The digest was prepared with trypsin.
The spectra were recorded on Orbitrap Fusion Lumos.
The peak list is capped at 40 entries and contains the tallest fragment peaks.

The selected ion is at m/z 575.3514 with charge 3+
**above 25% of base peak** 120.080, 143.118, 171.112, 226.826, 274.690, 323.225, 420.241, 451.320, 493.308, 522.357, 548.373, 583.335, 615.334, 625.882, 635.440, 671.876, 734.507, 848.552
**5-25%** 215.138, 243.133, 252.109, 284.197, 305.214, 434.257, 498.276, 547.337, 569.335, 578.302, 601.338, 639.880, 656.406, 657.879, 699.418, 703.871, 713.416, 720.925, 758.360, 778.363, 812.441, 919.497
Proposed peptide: AVLEVAGVHNVLAK(tmtpro)
Estimated confidence: secure, 99%
Modifications: a TMTpro tag on K14; Elemental formula: C72[13C]7H135N19[15N]2O21; Theoretical neutral mass: 1723.0317 Da; Share of listed intensity explained: 47%; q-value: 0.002; Order not shown by the fragments: A1-V2, V5-V8
Fragment assignments: 451.320: y1, 635.440: y3, 522.357: y2, 143.118: a2, 171.112: b2, 493.308: y6^2+, 734.507: y4, 848.552: y5, 243.133: int LE, 656.406: y10^2+, 305.214: intact tag, 252.109: int HN, 215.138: int LE-CO, 720.925: y11^2+, 284.197: b3